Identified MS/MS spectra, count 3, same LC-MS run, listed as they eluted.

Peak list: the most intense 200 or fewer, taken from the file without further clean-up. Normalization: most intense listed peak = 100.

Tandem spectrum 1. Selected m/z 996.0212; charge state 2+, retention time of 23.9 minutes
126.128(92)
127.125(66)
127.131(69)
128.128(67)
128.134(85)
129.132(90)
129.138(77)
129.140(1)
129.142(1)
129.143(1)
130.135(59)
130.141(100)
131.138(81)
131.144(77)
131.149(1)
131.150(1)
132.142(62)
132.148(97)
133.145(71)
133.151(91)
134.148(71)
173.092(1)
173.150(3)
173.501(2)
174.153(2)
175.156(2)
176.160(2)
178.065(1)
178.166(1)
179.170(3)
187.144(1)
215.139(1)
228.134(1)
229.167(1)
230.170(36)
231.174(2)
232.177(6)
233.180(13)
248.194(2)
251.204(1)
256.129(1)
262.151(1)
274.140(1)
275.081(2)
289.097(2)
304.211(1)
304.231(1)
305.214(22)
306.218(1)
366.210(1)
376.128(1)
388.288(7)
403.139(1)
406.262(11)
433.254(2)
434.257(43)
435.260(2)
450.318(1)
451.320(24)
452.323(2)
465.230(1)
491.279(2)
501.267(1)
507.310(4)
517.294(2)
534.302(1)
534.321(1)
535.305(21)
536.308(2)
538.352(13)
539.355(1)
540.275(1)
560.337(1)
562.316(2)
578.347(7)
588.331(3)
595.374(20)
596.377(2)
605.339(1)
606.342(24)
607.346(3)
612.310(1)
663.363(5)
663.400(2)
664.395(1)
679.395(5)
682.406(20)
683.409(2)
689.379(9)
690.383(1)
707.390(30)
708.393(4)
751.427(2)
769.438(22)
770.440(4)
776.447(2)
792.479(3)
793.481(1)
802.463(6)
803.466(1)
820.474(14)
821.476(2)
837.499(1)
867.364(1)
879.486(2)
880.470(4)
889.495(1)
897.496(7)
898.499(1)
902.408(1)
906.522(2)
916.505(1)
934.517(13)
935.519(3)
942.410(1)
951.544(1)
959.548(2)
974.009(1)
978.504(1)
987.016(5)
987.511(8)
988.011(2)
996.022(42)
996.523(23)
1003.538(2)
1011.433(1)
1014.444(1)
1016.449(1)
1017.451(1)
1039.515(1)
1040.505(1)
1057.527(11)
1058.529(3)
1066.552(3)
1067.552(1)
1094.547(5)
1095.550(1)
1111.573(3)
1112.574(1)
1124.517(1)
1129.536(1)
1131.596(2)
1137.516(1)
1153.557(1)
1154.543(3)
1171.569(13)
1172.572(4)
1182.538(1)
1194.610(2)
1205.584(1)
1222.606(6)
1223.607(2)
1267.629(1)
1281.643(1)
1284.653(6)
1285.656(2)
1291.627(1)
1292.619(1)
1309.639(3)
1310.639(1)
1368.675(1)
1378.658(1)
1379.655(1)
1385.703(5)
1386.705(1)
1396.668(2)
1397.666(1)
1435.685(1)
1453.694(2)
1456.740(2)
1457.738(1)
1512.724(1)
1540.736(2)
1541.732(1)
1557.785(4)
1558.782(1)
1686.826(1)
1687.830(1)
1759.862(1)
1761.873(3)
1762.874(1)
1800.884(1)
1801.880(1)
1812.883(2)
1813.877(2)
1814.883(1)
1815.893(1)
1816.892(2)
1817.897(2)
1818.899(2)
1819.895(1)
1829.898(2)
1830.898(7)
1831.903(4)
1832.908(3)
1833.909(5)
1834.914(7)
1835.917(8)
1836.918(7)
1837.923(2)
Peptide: (+304.21)-ETATLNC(+57.02)QSSGSK(+304.21)
Estimated confidence: 90%
Explained intensity: 90% | Backbone bonds with an ion: 12 of 12 | Residues whose order the peaks leave open: none
Peak labels: reporter = 126.128; reporter = 127.125; reporter = 127.131; reporter = 128.128; reporter = 128.134; reporter = 129.132; reporter = 129.138; reporter = 129.140; reporter = 129.142; reporter = 129.143; reporter = 130.135; reporter = 130.141; reporter = 131.138; reporter = 131.144; reporter = 131.149; reporter = 131.150; reporter = 132.142; reporter = 132.148; reporter = 133.145; reporter = 133.151; reporter = 134.148; internal-TA = 173.092; internal-TL-CO = 187.144; internal-TL = 215.139; internal-LN = 228.134; internal-TAT-H2O = 256.129; internal-TAT = 274.140; internal-NC(+57.02) = 275.081; internal-C(+57.02)Q = 289.097; intact tag = 305.214; intact tag iso1 = 306.218; internal-C(+57.02)QS = 376.128; internal-NC(+57.02)Q = 403.139; a1 = 406.262; b1 = 434.257; b1 iso1 = 435.260; y1 = 451.320; y1 iso1 = 452.323; a2 = 507.310; b2-H2O = 517.294; b2 = 535.305; b2 iso1 = 536.308; y2 = 538.352; y2 iso1 = 539.355; a3 = 578.347; b3-H2O = 588.331; y3 = 595.374; y3 iso1 = 596.377; b3 = 606.342; b3 iso1 = 607.346; y4-H2O = 664.395; a4 = 679.395; y4 = 682.406; y4 iso1 = 683.409; b4-H2O = 689.379; b4-H2O iso1 = 690.383; b4 = 707.390; b4 iso1 = 708.393; y5-H2O = 751.427; y5 = 769.438; y5 iso1 = 770.440; a5 = 792.479; a5 iso1 = 793.481; b5-H2O = 802.463; b5-H2O iso1 = 803.466; b5 = 820.474; b5 iso1 = 821.476; y6-H2O = 879.486; y6-NH3 = 880.470; y6 = 897.496; y6 iso1 = 898.499; a6 = 906.522; b6-H2O = 916.505; b6 = 934.517; b6 iso1 = 935.519; prec-H2O 2+ = 987.016; prec-NH3 2+ = 987.511; prec-NH3 2+ iso1 = 988.011; prec 2+ = 996.022; prec 2+ iso1 = 996.523; y7-H2O = 1039.515; y7-NH3 = 1040.505; y7 = 1057.527; y7 iso1 = 1058.529; a7 = 1066.552; a7 iso1 = 1067.552; b7 = 1094.547; b7 iso1 = 1095.550; y8-H2O = 1153.557; y8-NH3 = 1154.543; y8 = 1171.569; y8 iso1 = 1172.572; a8 = 1194.610; b8-NH3 = 1205.584; b8 = 1222.606; b8 iso1 = 1223.607; y9-NH3 = 1267.629; a9 = 1281.643; y9 = 1284.653; y9 iso1 = 1285.656; b9-H2O = 1291.627; b9 = 1309.639; b9 iso1 = 1310.639; y10-NH3 = 1368.675; b10-H2O = 1378.658; b10-NH3 = 1379.655; y10 = 1385.703; y10 iso1 = 1386.705; b10 = 1396.668; b10 iso1 = 1397.666; b11-H2O = 1435.685; b11 = 1453.694; y11 = 1456.740; y11 iso1 = 1457.738; a12 = 1512.724; b12 = 1540.736; b12 iso1 = 1541.732; y12 = 1557.785; y12 iso1 = 1558.782

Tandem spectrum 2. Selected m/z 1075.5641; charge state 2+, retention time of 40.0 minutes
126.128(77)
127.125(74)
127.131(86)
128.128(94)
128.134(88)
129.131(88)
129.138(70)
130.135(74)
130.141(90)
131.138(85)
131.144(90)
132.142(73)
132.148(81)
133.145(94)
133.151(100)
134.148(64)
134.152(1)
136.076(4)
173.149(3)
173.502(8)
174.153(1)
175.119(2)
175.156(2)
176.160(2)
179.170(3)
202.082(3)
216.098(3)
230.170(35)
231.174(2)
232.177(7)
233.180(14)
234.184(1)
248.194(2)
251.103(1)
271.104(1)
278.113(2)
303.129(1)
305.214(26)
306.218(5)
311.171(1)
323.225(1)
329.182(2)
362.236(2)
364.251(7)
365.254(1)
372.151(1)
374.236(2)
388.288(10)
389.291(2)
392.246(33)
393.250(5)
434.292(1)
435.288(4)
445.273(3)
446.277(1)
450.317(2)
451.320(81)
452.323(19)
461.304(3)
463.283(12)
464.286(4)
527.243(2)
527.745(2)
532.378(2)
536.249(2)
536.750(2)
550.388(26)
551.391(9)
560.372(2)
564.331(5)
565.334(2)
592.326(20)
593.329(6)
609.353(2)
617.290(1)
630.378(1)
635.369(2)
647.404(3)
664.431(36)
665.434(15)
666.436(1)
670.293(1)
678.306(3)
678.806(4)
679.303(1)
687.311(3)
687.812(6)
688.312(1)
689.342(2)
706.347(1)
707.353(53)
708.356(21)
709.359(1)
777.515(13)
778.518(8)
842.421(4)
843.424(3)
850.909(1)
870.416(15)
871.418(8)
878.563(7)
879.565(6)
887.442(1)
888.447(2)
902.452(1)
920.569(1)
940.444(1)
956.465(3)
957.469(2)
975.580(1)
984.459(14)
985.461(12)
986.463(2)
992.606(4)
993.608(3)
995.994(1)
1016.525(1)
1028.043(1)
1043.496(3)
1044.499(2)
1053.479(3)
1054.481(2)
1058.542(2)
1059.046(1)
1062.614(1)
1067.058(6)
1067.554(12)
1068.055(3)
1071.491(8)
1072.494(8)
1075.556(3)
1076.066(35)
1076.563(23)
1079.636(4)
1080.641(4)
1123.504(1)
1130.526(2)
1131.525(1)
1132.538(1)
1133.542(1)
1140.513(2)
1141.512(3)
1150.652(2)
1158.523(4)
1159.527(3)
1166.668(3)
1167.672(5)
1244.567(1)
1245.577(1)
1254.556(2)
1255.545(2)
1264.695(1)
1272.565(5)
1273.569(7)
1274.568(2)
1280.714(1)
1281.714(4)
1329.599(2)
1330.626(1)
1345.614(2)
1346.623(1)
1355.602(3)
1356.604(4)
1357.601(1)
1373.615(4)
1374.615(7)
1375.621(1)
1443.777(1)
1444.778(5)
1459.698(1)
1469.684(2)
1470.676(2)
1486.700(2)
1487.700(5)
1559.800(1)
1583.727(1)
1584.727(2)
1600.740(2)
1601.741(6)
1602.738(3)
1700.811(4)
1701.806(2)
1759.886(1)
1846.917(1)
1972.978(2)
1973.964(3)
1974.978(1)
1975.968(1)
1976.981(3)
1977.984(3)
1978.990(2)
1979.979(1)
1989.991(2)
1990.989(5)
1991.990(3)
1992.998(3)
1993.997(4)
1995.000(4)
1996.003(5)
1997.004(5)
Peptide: (+304.21)-SAEDYNSSNTLNVK(+304.21)
Estimated confidence: 99%
Explained intensity: 86% | Backbone bonds with an ion: 13 of 13 | Protein match: Serine/threonine-protein kinase PAK 1 (Pak1, P35465) | Residues whose order the peaks leave open: none
Peak labels: reporter = 126.128; reporter = 127.125; reporter = 127.131; reporter = 128.128; reporter = 128.134; reporter = 129.131; reporter = 129.138; reporter = 130.135; reporter = 130.141; reporter = 131.138; reporter = 131.144; reporter = 132.142; reporter = 132.148; reporter = 133.145; reporter = 133.151; reporter = 134.148; reporter = 134.152; immonium Y = 136.076; internal-NS = 202.082; internal-NT = 216.098; internal-YN = 278.113; internal-SNT = 303.129; intact tag = 305.214; intact tag iso1 = 306.218; internal-NTL-H2O = 311.171; internal-NTL = 329.182; a1 = 364.251; a1 iso1 = 365.254; b1 = 392.246; b1 iso1 = 393.250; y1-NH3 = 434.292; a2 = 435.288; b2-H2O = 445.273; b2-H2O iso1 = 446.277; y1 = 451.320; y1 iso1 = 452.323; b2 = 463.283; b2 iso1 = 464.286; y2-H2O = 532.378; y2 = 550.388; y2 iso1 = 551.391; a3 = 564.331; a3 iso1 = 565.334; b3 = 592.326; b3 iso1 = 593.329; y3-NH3 = 647.404; y3 = 664.431; y3 iso1 = 665.434; y3 iso2 = 666.436; b4-H2O = 689.342; b4 = 707.353; b4 iso1 = 708.356; b4 iso2 = 709.359; y4 = 777.515; y4 iso1 = 778.518; a5 = 842.421; a5 iso1 = 843.424; b5 = 870.416; b5 iso1 = 871.418; y5 = 878.563; y5 iso1 = 879.565; a6 = 956.465; a6 iso1 = 957.469; y6-NH3 = 975.580; b6 = 984.459; b6 iso1 = 985.461; b6 iso2 = 986.463; y6 = 992.606; y6 iso1 = 993.608; a7 = 1043.496; a7 iso1 = 1044.499; b7-H2O = 1053.479; b7-H2O iso1 = 1054.481; y7-NH3 = 1062.614; prec-NH3 2+ = 1067.058; prec-NH3 2+ iso1 = 1067.554; prec-NH3 2+ iso2 = 1068.055; b7 = 1071.491; b7 iso1 = 1072.494; y7 = 1079.636; y7 iso1 = 1080.641; a8 = 1130.526; a8 iso1 = 1131.525; a8 iso2 = 1132.538; a8 iso3 = 1133.542; b8-H2O = 1140.513; b8-H2O iso1 = 1141.512; b8 = 1158.523; b8 iso1 = 1159.527; y8 = 1166.668; a9 = 1244.567; a9 iso1 = 1245.577; b9-H2O = 1254.556; b9-NH3 = 1255.545; b9 = 1272.565; b9 iso1 = 1273.569; b9 iso2 = 1274.568; y9 = 1280.714; a10 = 1345.614; a10 iso1 = 1346.623; b10-H2O = 1355.602; b10-H2O iso1 = 1356.604; b10-H2O iso2 = 1357.601; b10 = 1373.615; y10 = 1443.777; b11 = 1486.700; b12-NH3 = 1583.727; b12-NH3 iso1 = 1584.727; b12 = 1600.740

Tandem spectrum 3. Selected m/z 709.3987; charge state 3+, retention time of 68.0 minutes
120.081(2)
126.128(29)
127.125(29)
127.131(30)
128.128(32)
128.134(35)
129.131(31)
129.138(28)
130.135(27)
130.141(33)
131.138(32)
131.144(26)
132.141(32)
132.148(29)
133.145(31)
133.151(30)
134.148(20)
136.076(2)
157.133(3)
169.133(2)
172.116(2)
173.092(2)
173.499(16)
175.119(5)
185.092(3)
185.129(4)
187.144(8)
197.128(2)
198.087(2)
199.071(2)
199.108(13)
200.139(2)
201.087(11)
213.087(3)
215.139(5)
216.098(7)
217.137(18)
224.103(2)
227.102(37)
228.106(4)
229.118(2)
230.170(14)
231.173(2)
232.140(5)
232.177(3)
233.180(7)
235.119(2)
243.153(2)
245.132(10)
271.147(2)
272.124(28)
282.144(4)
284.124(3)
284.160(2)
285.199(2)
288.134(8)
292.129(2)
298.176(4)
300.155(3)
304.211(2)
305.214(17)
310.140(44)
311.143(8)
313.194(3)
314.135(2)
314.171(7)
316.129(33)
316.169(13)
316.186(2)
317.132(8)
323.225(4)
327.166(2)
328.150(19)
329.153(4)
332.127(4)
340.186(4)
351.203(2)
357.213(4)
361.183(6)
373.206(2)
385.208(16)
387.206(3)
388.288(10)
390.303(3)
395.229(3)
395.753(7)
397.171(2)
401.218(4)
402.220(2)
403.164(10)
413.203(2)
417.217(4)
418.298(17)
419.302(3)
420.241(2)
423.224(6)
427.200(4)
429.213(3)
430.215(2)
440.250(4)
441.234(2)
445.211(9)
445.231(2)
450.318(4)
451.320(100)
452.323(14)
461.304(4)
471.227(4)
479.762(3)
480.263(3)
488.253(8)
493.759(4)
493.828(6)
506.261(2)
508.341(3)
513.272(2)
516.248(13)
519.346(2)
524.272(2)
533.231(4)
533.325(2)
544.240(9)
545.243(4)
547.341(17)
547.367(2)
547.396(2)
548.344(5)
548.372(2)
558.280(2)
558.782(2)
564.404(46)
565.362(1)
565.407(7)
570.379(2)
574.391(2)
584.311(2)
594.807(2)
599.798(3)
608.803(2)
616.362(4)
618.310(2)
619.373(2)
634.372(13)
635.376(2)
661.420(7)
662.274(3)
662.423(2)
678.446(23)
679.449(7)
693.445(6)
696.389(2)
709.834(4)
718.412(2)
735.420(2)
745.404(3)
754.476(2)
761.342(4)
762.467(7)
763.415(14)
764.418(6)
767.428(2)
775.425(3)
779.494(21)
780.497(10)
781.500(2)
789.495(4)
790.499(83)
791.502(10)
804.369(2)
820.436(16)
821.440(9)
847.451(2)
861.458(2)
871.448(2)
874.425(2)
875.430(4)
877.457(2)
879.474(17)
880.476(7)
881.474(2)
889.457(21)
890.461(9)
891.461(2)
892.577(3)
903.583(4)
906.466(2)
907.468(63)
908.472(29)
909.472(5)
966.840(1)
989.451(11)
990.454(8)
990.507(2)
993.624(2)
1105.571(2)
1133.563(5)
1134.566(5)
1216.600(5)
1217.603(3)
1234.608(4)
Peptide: (+304.21)-LESEGSPETLTNLK(+304.21)
Estimated confidence: 99%
Explained intensity: 61% | Backbone bonds with an ion: 12 of 13 | Protein match: Very-long-chain (3R)-3-hydroxyacyl-CoA dehydratase (Hacd3, A6J5D7) | Residues whose order the peaks leave open: P7-E8
Peak labels: reporter = 126.128; reporter = 127.125; reporter = 127.131; reporter = 128.128; reporter = 128.134; reporter = 129.131; reporter = 129.138; reporter = 130.135; reporter = 130.141; reporter = 131.138; reporter = 131.144; reporter = 132.141; reporter = 132.148; reporter = 133.145; reporter = 133.151; reporter = 134.148; internal-TLT-H2O = 298.176; intact tag = 305.214; internal-PET-H2O = 310.140; internal-PET-H2O iso1 = 311.143; internal-SPE = 314.135; internal-TLT = 316.186; internal-PET = 328.150; internal-PET iso1 = 329.153; a1 = 390.303; b1 = 418.298; b1 iso1 = 419.302; internal-PETL = 441.234; internal-ETLT = 445.231; y1 = 451.320; y1 iso1 = 452.323; a2 = 519.346; b2 = 547.341; b2 iso1 = 548.344; y2 = 564.404; y2 iso1 = 565.407; b3-H2O = 616.362; b3 = 634.372; b3 iso1 = 635.376; y3-NH3 = 661.420; y3-NH3 iso1 = 662.423; y3 = 678.446; y3 iso1 = 679.449; a4 = 735.420; b4-H2O = 745.404; y4-NH3 = 762.467; b4 = 763.415; b4 iso1 = 764.418; y4 = 779.494; y4 iso1 = 780.497; y4 iso2 = 781.500; b5 = 820.436; b5 iso1 = 821.440; a6 = 879.474; a6 iso1 = 880.476; a6 iso2 = 881.474; b6-H2O = 889.457; b6-H2O iso1 = 890.461; b6-H2O iso2 = 891.461; y5 = 892.577; b6 = 907.468; b6 iso1 = 908.472; b6 iso2 = 909.472; y6 = 993.624; a8 = 1105.571; b8 = 1133.563; b8 iso1 = 1134.566; b9-H2O = 1216.600; b9-H2O iso1 = 1217.603; b9 = 1234.608

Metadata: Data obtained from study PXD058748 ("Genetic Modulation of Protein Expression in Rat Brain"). Sample species: Rattus norvegicus. Recorded for this sample: material: whole brain. Digestion enzyme: trypsin. Setup: Orbitrap Fusion, HCD.